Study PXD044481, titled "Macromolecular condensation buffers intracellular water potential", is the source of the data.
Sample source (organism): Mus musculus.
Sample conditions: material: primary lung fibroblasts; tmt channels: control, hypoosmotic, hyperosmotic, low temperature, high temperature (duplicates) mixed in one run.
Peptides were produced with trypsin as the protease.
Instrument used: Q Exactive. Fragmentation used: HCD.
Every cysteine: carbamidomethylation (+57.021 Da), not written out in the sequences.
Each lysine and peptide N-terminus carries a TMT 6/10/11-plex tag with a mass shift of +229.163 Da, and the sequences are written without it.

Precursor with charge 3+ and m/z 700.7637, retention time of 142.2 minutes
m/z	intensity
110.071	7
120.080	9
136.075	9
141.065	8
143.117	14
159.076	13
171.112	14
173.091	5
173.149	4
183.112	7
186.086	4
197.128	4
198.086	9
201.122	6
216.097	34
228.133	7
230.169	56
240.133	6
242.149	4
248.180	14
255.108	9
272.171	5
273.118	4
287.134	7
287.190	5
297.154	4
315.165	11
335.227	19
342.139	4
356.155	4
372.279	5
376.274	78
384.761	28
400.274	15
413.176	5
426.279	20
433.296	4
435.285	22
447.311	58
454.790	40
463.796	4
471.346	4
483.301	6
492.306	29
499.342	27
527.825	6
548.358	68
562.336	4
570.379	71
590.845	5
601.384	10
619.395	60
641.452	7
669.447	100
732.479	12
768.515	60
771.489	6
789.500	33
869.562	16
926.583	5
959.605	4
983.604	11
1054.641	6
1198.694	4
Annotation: 376.274 (y1 +K), 447.311 (y2 +A), 548.358 (y3 +T), 619.395 (y4 +A), 732.479 (y5 +L), 789.500 (y6 +G), 959.605 (y8 +GL), 287.190 (b1 +G), 400.274 (b2 +L), 499.342 (b3 +V), 570.379 (b4 +A), 669.447 (b5 +V), 768.515 (b6 +V), 869.562 (b7 +T), 926.583 (b8 +G), 983.604 (b9 +G), 1054.641 (b10 +A), 1198.694 (b12 +SG), 601.384 (y4-H2O), 771.489 (y6-H2O), 372.279 (a2), 471.346 (a3), 641.452 (a5), 141.065 (internal TG-H2O), 143.117 (internal VA-CO), 159.076 (internal TG), 171.112 (internal VA), 173.091 (internal AT), 183.112 (internal VT-H2O), 186.086 (internal GGA), 198.086 (internal TGG-H2O), 201.122 (internal VT), 216.097 (internal TGG), 228.133 (internal GLG), 242.149 (internal GLA), 273.118 (internal GGAS), 287.134 (internal TGGA), 315.165 (internal VTGG), 230.169 (whole tag)
Putative peptide: GLVAVVTGGASGLGLATAK (confidence 99%)
Mods: only the fixed ones; Matched intensity: 76%; Bonds covered: 18 of 18; Measured neutral mass: 2099.269 Da; Stretches of unproven order: none